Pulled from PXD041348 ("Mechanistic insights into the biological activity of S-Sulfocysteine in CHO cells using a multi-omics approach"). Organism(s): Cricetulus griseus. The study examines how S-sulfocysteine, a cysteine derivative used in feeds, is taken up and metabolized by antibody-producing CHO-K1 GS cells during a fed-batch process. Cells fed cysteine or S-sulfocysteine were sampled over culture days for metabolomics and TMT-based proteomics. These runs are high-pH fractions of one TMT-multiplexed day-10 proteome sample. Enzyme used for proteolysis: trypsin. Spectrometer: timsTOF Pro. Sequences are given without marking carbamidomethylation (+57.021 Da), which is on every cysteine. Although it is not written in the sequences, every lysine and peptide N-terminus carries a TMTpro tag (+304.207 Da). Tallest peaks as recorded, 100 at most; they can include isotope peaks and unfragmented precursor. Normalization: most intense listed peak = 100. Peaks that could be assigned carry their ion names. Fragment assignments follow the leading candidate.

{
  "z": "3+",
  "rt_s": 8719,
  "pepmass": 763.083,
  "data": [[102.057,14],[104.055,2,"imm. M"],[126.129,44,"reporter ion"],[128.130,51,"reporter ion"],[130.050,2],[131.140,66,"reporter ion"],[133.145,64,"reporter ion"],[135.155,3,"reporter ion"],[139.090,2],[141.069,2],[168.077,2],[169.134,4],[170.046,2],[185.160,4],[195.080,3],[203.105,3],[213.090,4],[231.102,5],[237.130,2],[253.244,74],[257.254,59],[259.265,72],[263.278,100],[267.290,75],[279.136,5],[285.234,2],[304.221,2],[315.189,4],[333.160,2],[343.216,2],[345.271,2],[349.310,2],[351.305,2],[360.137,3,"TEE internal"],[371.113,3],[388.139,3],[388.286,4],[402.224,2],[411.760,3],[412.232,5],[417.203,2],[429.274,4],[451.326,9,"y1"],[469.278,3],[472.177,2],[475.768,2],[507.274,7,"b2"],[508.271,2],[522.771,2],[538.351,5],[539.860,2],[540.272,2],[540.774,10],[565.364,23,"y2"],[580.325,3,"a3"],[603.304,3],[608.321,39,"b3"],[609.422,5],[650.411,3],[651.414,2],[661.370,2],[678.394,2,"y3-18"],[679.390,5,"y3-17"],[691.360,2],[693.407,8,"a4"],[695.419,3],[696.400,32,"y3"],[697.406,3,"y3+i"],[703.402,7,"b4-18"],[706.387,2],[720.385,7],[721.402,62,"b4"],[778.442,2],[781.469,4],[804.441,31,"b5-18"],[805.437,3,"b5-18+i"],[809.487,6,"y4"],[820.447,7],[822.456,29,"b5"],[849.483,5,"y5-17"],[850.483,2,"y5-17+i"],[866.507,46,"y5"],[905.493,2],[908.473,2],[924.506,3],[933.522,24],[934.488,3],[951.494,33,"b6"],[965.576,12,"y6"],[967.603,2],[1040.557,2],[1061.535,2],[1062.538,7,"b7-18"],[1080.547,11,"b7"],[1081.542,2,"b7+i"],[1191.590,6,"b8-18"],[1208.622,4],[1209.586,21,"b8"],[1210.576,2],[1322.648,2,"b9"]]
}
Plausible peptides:
- SDTITEEELVGLMNK	0.99
Calculated mass: 2286.2274 Da
Backbone bonds with an ion: 13 of 14
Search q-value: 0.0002
Order not shown by the fragments: S1-D2